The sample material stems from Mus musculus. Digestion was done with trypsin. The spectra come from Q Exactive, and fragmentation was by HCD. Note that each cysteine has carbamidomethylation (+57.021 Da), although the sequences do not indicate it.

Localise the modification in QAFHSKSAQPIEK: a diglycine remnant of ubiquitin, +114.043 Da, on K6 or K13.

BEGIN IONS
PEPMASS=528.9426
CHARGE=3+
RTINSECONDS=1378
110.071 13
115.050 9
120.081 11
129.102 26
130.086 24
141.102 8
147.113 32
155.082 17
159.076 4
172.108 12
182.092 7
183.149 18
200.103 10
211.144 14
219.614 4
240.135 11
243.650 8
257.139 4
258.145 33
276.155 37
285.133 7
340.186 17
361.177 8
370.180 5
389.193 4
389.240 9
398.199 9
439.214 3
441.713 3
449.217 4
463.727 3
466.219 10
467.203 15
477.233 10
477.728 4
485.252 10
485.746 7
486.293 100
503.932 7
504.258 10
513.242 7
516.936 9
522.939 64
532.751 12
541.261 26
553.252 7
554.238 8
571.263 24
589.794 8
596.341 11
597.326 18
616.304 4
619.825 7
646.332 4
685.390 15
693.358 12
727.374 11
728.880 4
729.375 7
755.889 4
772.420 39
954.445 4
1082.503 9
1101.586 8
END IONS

y2 at 276.155, y4 at 486.293 and y7 at 772.420 can be explained by K6 but not by K13. The position is K6, as in QAFHSK[GG]SAQPIEK.

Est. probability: 0.99
Labelled peaks: 110.071 = imm(H), 120.081 = imm(F), 129.102 = y1-H2O, 130.086 = y1-NH3, 147.113 = y1, 159.076 = internal-SA, 172.108 = a2, 182.092 = b2-H2O, 183.149 = internal-PI-CO, 200.103 = b2, 211.144 = internal-PI, 243.650 = y4++, 257.139 = internal-FH-CO, 258.145 = y2-H2O, 276.155 = y2, 285.133 = internal-FH, 340.186 = internal-PIE, 389.240 = y3, 398.199 = b6-H2O++, 441.713 = b7-H2O++, 466.219 = b4-H2O, 467.203 = b4-NH3, 477.233 = b8-H2O++, 477.728 = b8-NH3++, 486.293 = y4, 522.939 = precursor-H2O+++, 541.261 = b9-H2O++, 553.252 = b5-H2O, 554.238 = b5-NH3, 571.263 = b5, 589.794 = b10-H2O++, 596.341 = y5-H2O, 597.326 = y5-NH3, 619.825 = y10++, 646.332 = b11-H2O++, 685.390 = y6, 693.358 = y11++, 728.880 = y12++, 729.375 = y12++ M+1, 772.420 = y7, 954.445 = b8-NH3, 1082.503 = b9-NH3, 1101.586 = y9